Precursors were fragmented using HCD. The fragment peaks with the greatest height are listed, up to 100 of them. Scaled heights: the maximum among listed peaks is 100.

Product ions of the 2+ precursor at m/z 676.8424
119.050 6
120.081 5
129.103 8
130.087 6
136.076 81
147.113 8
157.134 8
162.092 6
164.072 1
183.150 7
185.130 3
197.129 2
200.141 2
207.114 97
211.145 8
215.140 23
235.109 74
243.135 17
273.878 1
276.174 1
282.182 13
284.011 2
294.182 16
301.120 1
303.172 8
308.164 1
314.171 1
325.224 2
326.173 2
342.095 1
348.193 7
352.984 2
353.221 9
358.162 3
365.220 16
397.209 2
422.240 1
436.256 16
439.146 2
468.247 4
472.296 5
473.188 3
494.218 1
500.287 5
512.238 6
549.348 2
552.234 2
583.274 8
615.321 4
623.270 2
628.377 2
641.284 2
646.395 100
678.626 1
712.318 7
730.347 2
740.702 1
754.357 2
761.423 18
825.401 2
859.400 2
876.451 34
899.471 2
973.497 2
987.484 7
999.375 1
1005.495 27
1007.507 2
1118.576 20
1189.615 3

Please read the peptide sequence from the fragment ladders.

Precursor m/z = 676.8424, charge = 2+, neutral mass = 1351.670 Da.

For the y series, read from the C-terminus and start from water plus a proton (19.018):
y1 147.113: +128.095 = K
y2 294.182: +147.069 = F
y3 365.220: +71.038 = A
y4 436.256: +71.036 = A
y5 549.348: +113.092 = L/I
y6 646.395: +97.047 = P
y7 761.423: +115.028 = D
y8 876.451: +115.028 = D
y9 1005.495: +129.044 = E
y10 1118.576: +113.081 = L/I
y11 1189.615: +71.039 = A
From the end of the y ladder to the whole peptide (MH+): 163.06 = Y

b series | from N-terminus | start H+ (1.007):
b2 235.109: +234.102 = possibly A + Y, or F + S, or H + P
b3 348.193: +113.084 = L/I

Match = YALEDDPLAAFK, mass (calc.) = 1351.666 Da. The steps do not tell L from I, so the letters chosen there are not shown by the ladders.

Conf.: 0.99
Interpreted peaks: 120.081 (F immonium); 129.103 (y1-18); 130.087 (y1-17); 136.076 (Y immonium); 147.113 (y1); 157.134 (internal AL-28); 183.150 (internal PL-28); 185.130 (internal AL); 207.114 (a2); 211.145 (internal PL); 215.140 (internal LE-28); 235.109 (b2); 243.135 (internal LE); 276.174 (y2-18); 282.182 (internal PLA); 294.182 (y2); 314.171 (internal ALE); 326.173 (internal DPL); 348.193 (b3); 353.221 (internal PLAA); 358.162 (internal LED); 365.220 (y3); 397.209 (internal DPLA); 436.256 (y4); 473.188 (internal LEDD); 500.287 (internal PLAAF); 549.348 (y5); 646.395 (y6); 761.423 (y7); 876.451 (y8); 987.484 (y9-18); 1005.495 (y9); 1118.576 (y10); 1189.615 (y11)